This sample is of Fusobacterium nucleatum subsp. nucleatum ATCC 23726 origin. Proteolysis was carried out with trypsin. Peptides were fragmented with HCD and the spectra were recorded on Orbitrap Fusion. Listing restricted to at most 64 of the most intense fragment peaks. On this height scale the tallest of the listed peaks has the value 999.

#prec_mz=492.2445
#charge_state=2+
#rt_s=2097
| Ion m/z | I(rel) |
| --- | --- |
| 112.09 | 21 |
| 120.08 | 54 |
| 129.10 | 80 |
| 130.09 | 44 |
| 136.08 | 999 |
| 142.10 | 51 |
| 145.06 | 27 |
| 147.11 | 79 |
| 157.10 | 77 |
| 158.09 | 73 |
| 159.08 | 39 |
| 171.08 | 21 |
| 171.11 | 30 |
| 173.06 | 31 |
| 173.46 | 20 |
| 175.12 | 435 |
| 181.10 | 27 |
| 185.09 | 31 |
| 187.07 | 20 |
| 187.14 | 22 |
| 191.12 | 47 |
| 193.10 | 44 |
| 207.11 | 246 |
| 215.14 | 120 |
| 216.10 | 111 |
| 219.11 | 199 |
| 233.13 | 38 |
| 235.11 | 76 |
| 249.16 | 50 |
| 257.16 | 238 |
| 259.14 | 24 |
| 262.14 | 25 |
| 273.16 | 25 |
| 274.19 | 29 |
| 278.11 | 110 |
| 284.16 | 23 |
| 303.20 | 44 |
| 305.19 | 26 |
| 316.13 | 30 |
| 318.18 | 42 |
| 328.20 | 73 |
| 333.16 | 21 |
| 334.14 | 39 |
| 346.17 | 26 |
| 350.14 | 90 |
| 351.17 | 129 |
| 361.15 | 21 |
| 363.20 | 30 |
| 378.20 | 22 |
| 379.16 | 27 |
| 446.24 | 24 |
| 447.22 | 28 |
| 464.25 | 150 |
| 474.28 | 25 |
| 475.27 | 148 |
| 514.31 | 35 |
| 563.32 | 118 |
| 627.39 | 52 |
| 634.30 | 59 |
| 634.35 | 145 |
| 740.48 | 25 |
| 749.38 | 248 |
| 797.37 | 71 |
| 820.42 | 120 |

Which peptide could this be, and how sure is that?
YAN[Deamidated]AVTSTR
Probability: 99%

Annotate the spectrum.
175.12 -> y1 +R; 363.20 -> y3 +ST; 464.25 -> y4 +T; 563.32 -> y5 +V; 634.35 -> y6 +A; 749.38 -> y7 +N[Deamidated]; 820.42 -> y8 +A; 235.11 -> b2 +YA; 350.14 -> b3 +N[Deamidated]; 158.09 -> y1-NH3; 259.14 -> y2-NH3; 346.17 -> y3-NH3; 446.24 -> y4-H2O; 447.22 -> y4-NH3; 207.11 -> a2; 159.08 -> internal AN[Deamidated]-CO; 171.11 -> internal AV; 187.07 -> internal AN[Deamidated]; 112.09 -> imm R-NH3; 136.08 -> imm Y

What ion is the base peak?
The peak at m/z 136.08 is the ion imm Y, which here means the immonium ion of tyrosine.

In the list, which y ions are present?
y1, y3, y4, y5, y6, y7 and y8.

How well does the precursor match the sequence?
Calculated m/z 492.2433 implies an error of +2.5 ppm.